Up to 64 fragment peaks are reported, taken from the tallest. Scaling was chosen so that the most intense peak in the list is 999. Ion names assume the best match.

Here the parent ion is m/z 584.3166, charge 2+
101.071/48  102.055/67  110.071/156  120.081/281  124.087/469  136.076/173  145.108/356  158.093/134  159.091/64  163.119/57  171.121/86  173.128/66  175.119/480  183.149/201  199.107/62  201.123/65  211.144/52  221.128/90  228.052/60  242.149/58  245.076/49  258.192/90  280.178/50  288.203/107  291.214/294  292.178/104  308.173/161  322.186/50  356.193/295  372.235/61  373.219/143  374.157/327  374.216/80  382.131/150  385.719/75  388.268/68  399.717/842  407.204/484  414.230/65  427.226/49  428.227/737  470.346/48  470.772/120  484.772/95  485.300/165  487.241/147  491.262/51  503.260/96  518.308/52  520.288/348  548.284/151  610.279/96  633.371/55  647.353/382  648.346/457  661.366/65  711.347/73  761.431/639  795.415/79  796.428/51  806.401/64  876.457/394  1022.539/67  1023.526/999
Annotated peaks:
y6	761.431
b2	407.204
y1	175.119
b4	648.346
y7	876.457
whole tag	145.108
b3	520.288
y3-NH3	356.193
Imm-F	120.081
y3	373.219
y1-NH3	158.093
b1	292.178
y4-NH3	503.260
b5	795.415
Imm-Q	101.071
Proposed peptide: (itraq4)-FDIQFPTR, 0.99
Modifications: an iTRAQ 4-plex tag on the N-terminus; Calculated mass: 1166.6206 Da; Precursor mass error: -1.7 ppm; Measured neutral mass: 1166.619 Da; Specificity: one end was not made by the enzyme; Order not fixed by the main ion series: P6-T7

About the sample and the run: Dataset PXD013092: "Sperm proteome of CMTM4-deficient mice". Sample organism: Mus musculus. The sample: material: sperm; itraq mix: Cmtm4 knockout and wild type. Protease: trypsin. Acquired on Q Exactive.